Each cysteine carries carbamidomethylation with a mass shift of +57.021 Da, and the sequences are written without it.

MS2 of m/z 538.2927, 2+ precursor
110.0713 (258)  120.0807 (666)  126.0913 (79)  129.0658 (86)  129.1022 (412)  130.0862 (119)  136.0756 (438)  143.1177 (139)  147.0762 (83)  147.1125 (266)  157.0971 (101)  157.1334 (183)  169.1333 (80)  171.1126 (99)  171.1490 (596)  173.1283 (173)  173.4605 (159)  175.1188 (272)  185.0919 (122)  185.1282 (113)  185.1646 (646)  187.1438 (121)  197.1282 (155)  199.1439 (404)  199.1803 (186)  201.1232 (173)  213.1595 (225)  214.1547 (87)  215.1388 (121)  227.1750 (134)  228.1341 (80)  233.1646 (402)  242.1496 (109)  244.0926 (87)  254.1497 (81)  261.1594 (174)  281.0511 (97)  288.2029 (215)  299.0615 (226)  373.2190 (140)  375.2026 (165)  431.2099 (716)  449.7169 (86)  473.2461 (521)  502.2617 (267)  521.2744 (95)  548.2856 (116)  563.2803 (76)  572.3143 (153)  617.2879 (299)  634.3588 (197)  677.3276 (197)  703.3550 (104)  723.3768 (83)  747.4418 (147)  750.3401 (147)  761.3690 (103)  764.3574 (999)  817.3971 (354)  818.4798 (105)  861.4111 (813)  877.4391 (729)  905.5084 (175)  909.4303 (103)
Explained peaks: immonium F 120.0807 | a2 171.1490 | y1 175.1188 | b2 199.1439 | y3 373.2190 | y4 502.2617 | y5 617.2879 | y6 764.3574 | y7 877.4391
Rank 1: VVIFDEPTR - very strong
Mods: none
Chemical formula: C49H78N12O15
Calculated monoisotopic mass: 1074.5710 Da
Mass error: -0.1 ppm
Matched intensity: 29%
Cleavages seen: 6 of 8
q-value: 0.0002
Observed mass: 1074.571 Da
Stretches of unproven order: P7-T8

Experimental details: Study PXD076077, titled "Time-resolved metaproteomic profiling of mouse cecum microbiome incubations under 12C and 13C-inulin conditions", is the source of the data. Proteins were digested with trypsin. Spectra from Orbitrap Fusion, fragmentation method HCD.